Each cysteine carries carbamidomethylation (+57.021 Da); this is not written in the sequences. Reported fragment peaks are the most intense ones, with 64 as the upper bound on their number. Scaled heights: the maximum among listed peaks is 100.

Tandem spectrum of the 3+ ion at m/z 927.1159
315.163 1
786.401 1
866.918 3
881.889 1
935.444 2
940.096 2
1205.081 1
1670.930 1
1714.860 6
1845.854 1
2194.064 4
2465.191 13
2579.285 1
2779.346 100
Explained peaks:
2194.064: y19
2465.191: y22
315.163: b3
786.401: y14-H2O++
2779.346: precursor
Top hit: NSIGDVNDDLFNAFCEDLAVRPGIK [0.60]; or something unlisted [0.40]

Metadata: Taxon: Cuniculiplasma divulgatum. Peptides were generated by digestion with trypsin.